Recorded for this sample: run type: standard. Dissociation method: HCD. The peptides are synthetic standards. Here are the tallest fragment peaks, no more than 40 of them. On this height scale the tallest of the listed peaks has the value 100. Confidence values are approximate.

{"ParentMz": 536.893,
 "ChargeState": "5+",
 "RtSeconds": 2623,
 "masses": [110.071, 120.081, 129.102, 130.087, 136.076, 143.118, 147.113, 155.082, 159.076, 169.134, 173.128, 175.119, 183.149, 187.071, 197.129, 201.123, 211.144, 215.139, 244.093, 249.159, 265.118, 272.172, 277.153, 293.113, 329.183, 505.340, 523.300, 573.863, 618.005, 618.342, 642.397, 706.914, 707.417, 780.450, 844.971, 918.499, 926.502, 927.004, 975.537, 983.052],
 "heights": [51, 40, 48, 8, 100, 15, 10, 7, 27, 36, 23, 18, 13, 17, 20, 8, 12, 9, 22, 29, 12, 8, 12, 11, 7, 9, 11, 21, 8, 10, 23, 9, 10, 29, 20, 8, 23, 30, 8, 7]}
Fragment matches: 175.119: y1 | 272.172: y2 | 505.340: y9^2+ | 573.863: y10^2+ | 642.397: y11^2+ | 706.914: y12^2+ | 780.450: y13^2+ | 844.971: y14^2+ | 926.502: y15^2+ | 618.005: y15^3+ | 983.052: y16^2+ | 187.071: b2 | 244.093: b3 | 159.076: a2 | 169.134: internal-PV-CO | 183.149: internal-LP-CO | 197.129: internal-PV | 211.144: internal-LP | 249.159: internal-YL-CO | 265.118: internal-YE-CO | 277.153: internal-YL | 293.113: internal-YE | 110.071: imm H | 120.081: imm F | 136.076: imm Y | 618.342: y15^3+ iso1 | 707.417: y12^2+ iso1 | 927.004: y15^2+ iso1
Peptide matches:
* DAGLPVYLYEFEHHARGIIVKPR, 0.99
Calculated mass: 2679.4285 Da
Intensity explained: 79%
Cleavages seen: 12 of 22
Residues the ladder does not order: D1-A2, L4-Y7, A15-K21